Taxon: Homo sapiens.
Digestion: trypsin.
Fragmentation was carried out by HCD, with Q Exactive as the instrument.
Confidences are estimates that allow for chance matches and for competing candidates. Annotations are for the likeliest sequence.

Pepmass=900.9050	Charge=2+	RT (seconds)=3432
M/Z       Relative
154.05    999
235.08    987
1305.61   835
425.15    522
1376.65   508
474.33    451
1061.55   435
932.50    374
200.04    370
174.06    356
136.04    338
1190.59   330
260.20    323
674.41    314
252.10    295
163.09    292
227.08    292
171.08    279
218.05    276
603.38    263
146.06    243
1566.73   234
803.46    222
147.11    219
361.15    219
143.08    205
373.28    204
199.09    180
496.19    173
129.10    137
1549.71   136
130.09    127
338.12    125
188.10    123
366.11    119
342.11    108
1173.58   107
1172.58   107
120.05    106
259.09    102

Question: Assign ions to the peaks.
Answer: 129.10 y1-H2O | 130.09 y1-NH3 | 147.11 y1 | 171.08 b2-CH4SO | 235.08 b2 | 259.09 int. EE | 260.20 y2 | 338.12 int. M(ox)W(kyn) | 361.15 b3-CH4SO | 373.28 y3 | 425.15 b3 | 474.33 y4 | 496.19 b4 | 603.38 y5 | 674.41 y6 | 803.46 y7 | 932.50 y8 | 1061.55 y9 | 1172.58 y10-H2O | 1173.58 y10-H2O isotope | 1190.59 y10 | 1305.61 y11 | 1376.65 y12 | 1549.71 y13-NH3 | 1566.73 y13

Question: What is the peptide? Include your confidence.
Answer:
1) SM(ox)W(kyn)ADEEEEAETLLK | good

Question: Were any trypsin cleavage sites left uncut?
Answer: It has none.